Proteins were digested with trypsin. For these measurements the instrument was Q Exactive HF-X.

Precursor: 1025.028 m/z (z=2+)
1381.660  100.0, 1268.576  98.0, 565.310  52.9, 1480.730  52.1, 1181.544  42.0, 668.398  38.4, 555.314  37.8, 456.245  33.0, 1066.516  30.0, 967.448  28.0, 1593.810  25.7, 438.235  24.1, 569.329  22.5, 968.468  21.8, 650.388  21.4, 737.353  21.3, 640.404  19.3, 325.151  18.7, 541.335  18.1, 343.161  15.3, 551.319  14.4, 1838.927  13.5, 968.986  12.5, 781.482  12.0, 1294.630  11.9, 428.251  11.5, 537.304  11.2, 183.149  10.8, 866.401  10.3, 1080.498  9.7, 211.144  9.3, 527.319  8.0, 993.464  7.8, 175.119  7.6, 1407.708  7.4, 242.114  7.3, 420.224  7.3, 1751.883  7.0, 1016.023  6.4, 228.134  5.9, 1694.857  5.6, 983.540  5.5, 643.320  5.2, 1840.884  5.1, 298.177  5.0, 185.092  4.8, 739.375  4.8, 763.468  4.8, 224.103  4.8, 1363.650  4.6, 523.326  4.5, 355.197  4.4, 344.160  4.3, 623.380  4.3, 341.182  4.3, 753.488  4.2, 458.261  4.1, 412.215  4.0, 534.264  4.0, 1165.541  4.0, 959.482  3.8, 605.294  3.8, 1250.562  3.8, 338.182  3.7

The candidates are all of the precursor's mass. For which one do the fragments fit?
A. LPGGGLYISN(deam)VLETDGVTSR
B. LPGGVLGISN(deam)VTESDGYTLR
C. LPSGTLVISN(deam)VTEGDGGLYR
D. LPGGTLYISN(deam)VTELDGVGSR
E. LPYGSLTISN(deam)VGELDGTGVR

C - LPSGTLVISN(deam)VTEGDGGLYR.

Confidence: 0.99
Peak identities: 175.119 y1, 183.149 a2, 185.092 internal PS, 211.144 b2, 224.103 internal PSG-H2O, 228.134 internal GGL, 242.114 internal PSG, 298.177 b3, 338.182 y2, 343.161 internal PSGT, 355.197 b4, 428.251 a5, 438.235 b5-H2O, 456.245 b5, 541.335 a6, 551.319 b6-H2O, 555.314 internal PSGTLV, 565.310 y5, 569.329 b6, 640.404 a7, 650.388 b7-H2O, 668.398 b7, 737.353 y7, 753.488 a8, 763.468 b8-H2O, 781.482 b8, 866.401 y8, 959.482 y19-H2O 2+, 967.448 y9, 983.540 b10, 1016.023 p-H2O 2+, 1066.516 y10, 1181.544 y11, 1250.562 y12-H2O, 1268.576 y12, 1363.650 y13-H2O, 1381.660 y13, 1480.730 y14, 1593.810 y15, 1694.857 y16, 1751.883 y17, 1838.927 y18